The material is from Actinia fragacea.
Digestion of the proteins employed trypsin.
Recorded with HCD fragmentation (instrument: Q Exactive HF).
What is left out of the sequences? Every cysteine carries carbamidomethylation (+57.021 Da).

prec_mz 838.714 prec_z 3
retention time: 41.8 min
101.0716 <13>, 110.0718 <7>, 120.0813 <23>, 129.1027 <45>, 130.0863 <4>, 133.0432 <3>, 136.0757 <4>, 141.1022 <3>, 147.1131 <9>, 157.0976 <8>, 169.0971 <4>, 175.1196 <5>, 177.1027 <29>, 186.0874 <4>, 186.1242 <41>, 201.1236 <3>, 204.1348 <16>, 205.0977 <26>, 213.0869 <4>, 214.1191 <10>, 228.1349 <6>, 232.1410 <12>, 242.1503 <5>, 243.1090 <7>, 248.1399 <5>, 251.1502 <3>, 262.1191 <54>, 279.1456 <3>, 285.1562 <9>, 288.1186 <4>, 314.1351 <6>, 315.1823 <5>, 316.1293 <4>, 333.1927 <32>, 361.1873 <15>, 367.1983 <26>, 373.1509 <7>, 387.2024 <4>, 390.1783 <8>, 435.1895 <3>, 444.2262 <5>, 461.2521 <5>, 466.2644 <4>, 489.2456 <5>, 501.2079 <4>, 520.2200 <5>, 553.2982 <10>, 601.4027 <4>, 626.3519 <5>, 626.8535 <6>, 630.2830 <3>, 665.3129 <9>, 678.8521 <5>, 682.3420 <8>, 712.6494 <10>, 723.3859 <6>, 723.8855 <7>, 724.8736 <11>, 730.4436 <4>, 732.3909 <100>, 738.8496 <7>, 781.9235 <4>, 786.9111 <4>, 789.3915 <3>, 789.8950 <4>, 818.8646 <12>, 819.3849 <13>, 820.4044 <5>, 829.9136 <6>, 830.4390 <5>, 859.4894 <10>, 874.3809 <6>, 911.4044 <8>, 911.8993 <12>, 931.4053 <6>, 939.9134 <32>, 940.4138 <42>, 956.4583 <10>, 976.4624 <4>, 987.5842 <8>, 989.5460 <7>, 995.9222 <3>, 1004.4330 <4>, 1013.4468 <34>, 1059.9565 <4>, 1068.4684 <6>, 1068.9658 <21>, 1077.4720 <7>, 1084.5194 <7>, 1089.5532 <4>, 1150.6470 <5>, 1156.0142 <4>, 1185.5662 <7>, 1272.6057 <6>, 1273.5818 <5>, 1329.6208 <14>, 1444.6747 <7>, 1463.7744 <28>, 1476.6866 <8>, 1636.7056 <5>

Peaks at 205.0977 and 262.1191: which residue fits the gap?
Observed 57.0214, residue mass 57.0215, matched to glycine (G).

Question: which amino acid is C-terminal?
It is lysine (K).

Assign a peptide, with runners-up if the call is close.
GFGVQFGGQCFGSTGAHHESVYGK
P(correct): 99%
Other contenders: n/a

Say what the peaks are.
147.1131 is y1; 204.1348 is y2; 367.1983 is y3; 466.2644 is y4; 553.2982 is y5; 682.3420 is y6; 956.4583 is y8; 1084.5194 is y10; 1185.5662 is y11; 1272.6057 is y12; 1329.6208 is y13; 665.3129 is y13^2+; 1476.6866 is y14; 738.8496 is y14^2+; 1636.7056 is y15; 818.8646 is y15^2+; 911.4044 is y17^2+; 939.9134 is y18^2+; 1013.4468 is y19^2+; 1077.4720 is y20^2+; 205.0977 is b2; 262.1191 is b3; 361.1873 is b4; 489.2456 is b5; 1156.0142 is b22^2+; 129.1027 is y1-H2O; 130.0863 is y1-NH3; 186.1242 is y2-H2O; 874.3809 is y16-NH3^2+; 931.4053 is y18-NH3^2+; 1068.4684 is y20-H2O^2+; 1068.9658 is y20-NH3^2+; 177.1027 is a2; 333.1927 is a4; 461.2521 is a5; 157.0976 is int. GV; 186.0874 is int. GQ; 228.1349 is int. VQ; 243.1090 is int. GGQ; 285.1562 is int. GVQ; 390.1783 is int. QFGG; 101.0716 is immonium Q; 110.0718 is immonium H; 120.0813 is immonium F; 133.0432 is immonium C(cam); 136.0757 is immonium Y; 911.8993 is y17^2+ isotope; 940.4138 is y18^2+ isotope

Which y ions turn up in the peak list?
y1, y2, y3, y4, y5, y6, y8, y10, y11, y12, y13, y14, y15, y17, y18, y19 and y20.

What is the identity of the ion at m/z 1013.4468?
m/z 1013.4468 is labelled y19^2+, which refers to the last 19 residues (FGGQCFGSTGAHHESVYGK), charge 2+.

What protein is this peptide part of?
Uncharacterized protein LOC116308716 (LOC116308716, A0A6P8JFB5, Actinia tenebrosa), residues 250 to 273.

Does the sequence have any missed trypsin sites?
None were missed.